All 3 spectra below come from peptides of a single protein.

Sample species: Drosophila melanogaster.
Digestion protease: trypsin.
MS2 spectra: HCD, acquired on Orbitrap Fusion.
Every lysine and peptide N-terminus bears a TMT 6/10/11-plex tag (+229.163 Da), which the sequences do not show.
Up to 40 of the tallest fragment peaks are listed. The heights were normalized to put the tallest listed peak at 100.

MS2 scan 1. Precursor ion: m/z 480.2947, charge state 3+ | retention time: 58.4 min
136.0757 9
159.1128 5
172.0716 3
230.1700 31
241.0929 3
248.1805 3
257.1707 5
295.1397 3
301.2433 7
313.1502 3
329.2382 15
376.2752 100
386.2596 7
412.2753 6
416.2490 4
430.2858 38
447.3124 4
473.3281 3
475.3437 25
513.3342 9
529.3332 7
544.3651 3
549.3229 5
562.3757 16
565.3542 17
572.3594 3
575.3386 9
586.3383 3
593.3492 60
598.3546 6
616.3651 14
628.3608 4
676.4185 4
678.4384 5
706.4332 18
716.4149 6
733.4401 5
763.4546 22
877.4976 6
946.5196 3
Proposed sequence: VTYLGNSVK
Estimated probability: 99%
Also possible: none in contention
Annotation: immonium Y 136.08 | int. GN 172.07 | intact tag 230.17 | a1 301.24 | b1 329.24 | y1 376.28 | b2-H2O 412.28 | b2 430.29 | y2 475.34 | y3-H2O 544.37 | y3 562.38 | a3 565.35 | b3-H2O 575.34 | b3 593.35 | y4 676.42 | a4 678.44 | b4 706.43 | y5-NH3 716.41 | y5 733.44 | b5 763.45 | b6 877.50 | b7-H2O 946.52

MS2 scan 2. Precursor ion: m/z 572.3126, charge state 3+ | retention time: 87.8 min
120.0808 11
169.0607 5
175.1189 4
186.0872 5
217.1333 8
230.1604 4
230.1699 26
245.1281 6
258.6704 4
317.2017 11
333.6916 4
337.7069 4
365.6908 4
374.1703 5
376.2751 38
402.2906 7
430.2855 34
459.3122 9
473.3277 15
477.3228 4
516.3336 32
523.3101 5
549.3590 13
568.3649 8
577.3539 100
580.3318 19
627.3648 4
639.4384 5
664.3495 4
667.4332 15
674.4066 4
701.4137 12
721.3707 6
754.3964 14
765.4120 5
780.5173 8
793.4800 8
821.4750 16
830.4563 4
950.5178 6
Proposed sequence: SLFPFEGQGM[Oxidation]K
Estimated probability: 99%
Also possible: none in contention
Annotation: immonium F 120.08 | int. GQ 186.09 | int. FP-CO 217.13 | intact tag 230.17 | int. FP 245.13 | b1 317.20 | int. PFE 374.17 | y1 376.28 | a2 402.29 | b2 430.29 | y2-CH4SO 459.31 | y3-CH4SO 516.33 | y2 523.31 | a3 549.36 | b3 577.35 | y3 580.33 | b4 674.41 | y5-CH4SO 701.41 | y5 765.41 | a5 793.48 | b5 821.48 | y6-CH4SO 830.46 | b6 950.52

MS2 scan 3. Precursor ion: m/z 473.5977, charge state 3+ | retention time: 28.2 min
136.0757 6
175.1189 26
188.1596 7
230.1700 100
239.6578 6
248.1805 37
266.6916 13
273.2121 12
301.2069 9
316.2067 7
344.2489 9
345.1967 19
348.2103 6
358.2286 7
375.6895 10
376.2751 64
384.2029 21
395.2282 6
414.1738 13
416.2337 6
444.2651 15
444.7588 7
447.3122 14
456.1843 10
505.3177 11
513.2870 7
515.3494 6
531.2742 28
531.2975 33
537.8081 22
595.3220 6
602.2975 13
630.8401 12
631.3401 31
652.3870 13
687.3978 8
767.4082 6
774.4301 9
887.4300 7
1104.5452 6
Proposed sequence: RHEDFEK
Estimated probability: 95%
Also possible: none in contention
Annotation: intact tag 230.17 | b4-NH3^2+ 375.69 | y1 376.28 | b4^2+ 384.20 | y2 505.32 | y3 652.39

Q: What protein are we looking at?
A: Karst, isoform E (kst, A8JNJ6).